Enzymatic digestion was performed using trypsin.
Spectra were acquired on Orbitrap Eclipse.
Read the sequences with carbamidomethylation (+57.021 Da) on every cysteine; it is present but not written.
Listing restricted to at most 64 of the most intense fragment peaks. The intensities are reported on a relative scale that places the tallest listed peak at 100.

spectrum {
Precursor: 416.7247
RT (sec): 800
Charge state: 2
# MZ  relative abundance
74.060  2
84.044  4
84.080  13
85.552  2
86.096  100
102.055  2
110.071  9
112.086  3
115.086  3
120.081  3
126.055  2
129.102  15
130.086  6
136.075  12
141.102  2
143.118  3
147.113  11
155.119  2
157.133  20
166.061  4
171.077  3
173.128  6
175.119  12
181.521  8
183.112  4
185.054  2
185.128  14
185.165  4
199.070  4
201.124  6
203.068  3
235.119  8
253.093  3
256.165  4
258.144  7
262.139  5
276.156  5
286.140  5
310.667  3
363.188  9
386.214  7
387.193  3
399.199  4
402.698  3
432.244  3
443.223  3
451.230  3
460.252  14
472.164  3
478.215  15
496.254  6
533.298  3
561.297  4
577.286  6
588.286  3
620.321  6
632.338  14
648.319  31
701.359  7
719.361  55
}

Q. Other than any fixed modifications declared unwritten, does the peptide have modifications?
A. No.

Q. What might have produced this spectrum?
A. IAAVDSEK
Chance of being right: 99%

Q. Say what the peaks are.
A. 86.096 -> imm L/I, 719.361 -> y7, 648.319 -> y6, 157.133 -> a2, 129.102 -> y1-H2O, 478.215 -> y4, 185.128 -> b2, 84.080 -> imm K-NH3, 147.113 -> y1, 363.188 -> y3, 701.359 -> y7-H2O, 258.144 -> y2-H2O, 577.286 -> y5, 130.086 -> y1-NH3, 276.156 -> y2, 286.140 -> AVD internal, 84.044 -> imm E-H2O, 256.165 -> b3, 203.068 -> DS internal, 185.054 -> DS-H2O internal, 102.055 -> imm E

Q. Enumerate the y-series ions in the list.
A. y1, y2, y3, y4, y5, y6 and y7.

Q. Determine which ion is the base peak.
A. Ion: imm L/I. m/z: 86.096. Corresponds to the immonium ion of leucine or isoleucine.

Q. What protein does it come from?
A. Cysteine repeat modular protein B (TGRH88_015880, A0A7J6KC99), residues 2711 to 2718.